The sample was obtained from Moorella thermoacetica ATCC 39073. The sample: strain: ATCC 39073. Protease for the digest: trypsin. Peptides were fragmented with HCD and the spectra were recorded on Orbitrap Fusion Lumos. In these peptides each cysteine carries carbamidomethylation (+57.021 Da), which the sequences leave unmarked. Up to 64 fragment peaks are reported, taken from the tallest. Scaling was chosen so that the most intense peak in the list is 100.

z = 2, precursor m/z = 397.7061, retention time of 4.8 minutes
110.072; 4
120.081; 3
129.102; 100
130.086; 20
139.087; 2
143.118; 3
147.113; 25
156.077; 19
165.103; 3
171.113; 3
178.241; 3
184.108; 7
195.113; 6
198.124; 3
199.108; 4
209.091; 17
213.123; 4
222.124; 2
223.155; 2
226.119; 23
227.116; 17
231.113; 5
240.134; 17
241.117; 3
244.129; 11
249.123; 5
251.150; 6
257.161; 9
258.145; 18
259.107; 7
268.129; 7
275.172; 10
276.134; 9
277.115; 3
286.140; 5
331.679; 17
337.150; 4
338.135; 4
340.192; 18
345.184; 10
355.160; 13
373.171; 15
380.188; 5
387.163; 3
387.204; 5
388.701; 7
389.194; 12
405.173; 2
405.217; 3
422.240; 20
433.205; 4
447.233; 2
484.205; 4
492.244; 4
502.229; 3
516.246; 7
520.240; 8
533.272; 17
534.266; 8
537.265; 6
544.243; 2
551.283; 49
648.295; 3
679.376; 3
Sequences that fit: {"GISFDQK": "90%"}
PTMs: none; Formula: C35H55N9O12; Termini: one end was not made by the enzyme
Peak identities:
110.072; 4 unassigned
120.081; 3 F immonium
129.102; 100 y1-H2O
130.086; 20 y1-NH3
139.087; 2 unassigned
143.118; 3 a2
147.113; 25 y1
156.077; 19 unassigned
165.103; 3 unassigned
171.113; 3 b2
178.241; 3 unassigned
184.108; 7 unassigned
195.113; 6 unassigned
198.124; 3 unassigned
199.108; 4 unassigned
209.091; 17 unassigned
213.123; 4 unassigned
222.124; 2 unassigned
223.155; 2 unassigned
226.119; 23 unassigned
227.116; 17 unassigned
231.113; 5 unassigned
240.134; 17 b3-H2O
241.117; 3 unassigned
244.129; 11 unassigned
249.123; 5 unassigned
251.150; 6 unassigned
257.161; 9 y2-H2O
258.145; 18 b3
259.107; 7 unassigned
268.129; 7 unassigned
275.172; 10 y2
276.134; 9 unassigned
277.115; 3 unassigned
286.140; 5 unassigned
331.679; 17 unassigned
337.150; 4 unassigned
338.135; 4 unassigned
340.192; 18 unassigned
345.184; 10 unassigned
355.160; 13 unassigned
373.171; 15 y3-NH3
380.188; 5 unassigned
387.163; 3 unassigned
387.204; 5 b4-H2O
388.701; 7 precursor-H2O++
389.194; 12 precursor-NH3++
405.173; 2 unassigned
405.217; 3 b4
422.240; 20 unassigned
433.205; 4 unassigned
447.233; 2 unassigned
484.205; 4 unassigned
492.244; 4 a5
502.229; 3 b5-H2O
516.246; 7 unassigned
520.240; 8 b5
533.272; 17 unassigned
534.266; 8 unassigned
537.265; 6 y4
544.243; 2 unassigned
551.283; 49 unassigned
648.295; 3 b6
679.376; 3 unassigned